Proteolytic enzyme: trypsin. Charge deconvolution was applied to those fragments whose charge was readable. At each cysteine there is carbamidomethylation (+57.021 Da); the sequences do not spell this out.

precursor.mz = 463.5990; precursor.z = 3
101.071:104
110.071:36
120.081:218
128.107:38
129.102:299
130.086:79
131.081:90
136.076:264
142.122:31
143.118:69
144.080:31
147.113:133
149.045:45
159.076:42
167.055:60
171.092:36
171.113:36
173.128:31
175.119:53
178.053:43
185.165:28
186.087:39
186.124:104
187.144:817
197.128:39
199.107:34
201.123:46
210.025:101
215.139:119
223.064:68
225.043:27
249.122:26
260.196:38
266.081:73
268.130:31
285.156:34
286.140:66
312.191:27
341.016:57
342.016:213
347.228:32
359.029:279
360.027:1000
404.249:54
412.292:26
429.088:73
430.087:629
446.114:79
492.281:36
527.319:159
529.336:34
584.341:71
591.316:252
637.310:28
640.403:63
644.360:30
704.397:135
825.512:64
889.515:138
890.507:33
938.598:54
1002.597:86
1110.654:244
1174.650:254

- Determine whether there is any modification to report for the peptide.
  Yes, modified as follows: oxidation on M10.

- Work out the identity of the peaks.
  147.113  y1 +K
260.196  y2 +L
347.228  y3 +S
591.316  y5 +PM[Oxidation]
704.397  y6 +L
889.515  y8 +GK
1002.597  y9 +L
1174.650  y11 +GD
215.139  b2 +TL
129.102  y1-H2O
130.086  y1-NH3
527.319  y5-CH4SO
640.403  y6-CH4SO
825.512  y8-CH4SO
938.598  y9-CH4SO
1110.654  y11-CH4SO
197.128  b2-H2O
187.144  a2
286.140  internal LGD
412.292  internal LGKL

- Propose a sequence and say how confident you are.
  TLGDLGKLPM[Oxidation]SLK (confidence 0.99)

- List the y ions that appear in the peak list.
  y1, y2, y3, y5, y6, y8, y9 and y11.

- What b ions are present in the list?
  b2.

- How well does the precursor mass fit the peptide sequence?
  The calculated value is m/z 463.5988, and the resulting error is +0.5 ppm.

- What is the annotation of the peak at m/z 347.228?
  Peak m/z 347.228 -> y3: the last 3 residues (SLK), charge 1+.